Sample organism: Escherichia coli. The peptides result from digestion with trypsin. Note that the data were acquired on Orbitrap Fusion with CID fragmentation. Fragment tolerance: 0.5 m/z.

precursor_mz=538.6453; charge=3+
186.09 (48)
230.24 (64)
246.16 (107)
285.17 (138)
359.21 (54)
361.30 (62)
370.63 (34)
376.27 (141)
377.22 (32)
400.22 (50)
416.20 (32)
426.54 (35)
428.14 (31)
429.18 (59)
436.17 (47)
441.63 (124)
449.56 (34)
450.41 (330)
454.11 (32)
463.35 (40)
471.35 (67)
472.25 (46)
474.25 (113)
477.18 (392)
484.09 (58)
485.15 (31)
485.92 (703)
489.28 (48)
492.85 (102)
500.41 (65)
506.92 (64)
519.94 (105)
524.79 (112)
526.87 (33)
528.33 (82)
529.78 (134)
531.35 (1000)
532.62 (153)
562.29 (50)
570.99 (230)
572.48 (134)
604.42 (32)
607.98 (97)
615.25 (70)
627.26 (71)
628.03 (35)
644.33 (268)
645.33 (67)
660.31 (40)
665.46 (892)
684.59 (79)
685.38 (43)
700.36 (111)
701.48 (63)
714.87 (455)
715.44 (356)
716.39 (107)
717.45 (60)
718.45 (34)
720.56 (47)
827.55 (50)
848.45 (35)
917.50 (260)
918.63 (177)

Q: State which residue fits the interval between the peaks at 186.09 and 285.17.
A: The two peaks differ by 99.08; this matches valine (V), residue mass 99.07.

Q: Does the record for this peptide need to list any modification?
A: Yes, the peptide has a TMT 6/10/11-plex tag on K7.

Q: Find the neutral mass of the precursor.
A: That works out to 1612.914 Da: (m/z − 1.00728) × 3.

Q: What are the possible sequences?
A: NAVDAAK(tmt)ALGIDAR (99%)

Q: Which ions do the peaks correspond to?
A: y5 = 531.35, y11++ = 665.46, b8++ = 485.92, y12++ = 714.87, y7 = 715.44, b7++ = 450.41, y6 = 644.33, b10++ = 570.99, p-H2O+++ = 532.62, b3 = 285.17, y9++ = 572.48, y4 = 474.25, y2 = 246.16, y7 isotope = 716.39, y10++ = 607.98, y8-NH3++ or y8-H2O++ = 528.33, y6 isotope = 645.33, y3 = 361.30, b4 = 400.22, b2 = 186.09, b13++ = 720.56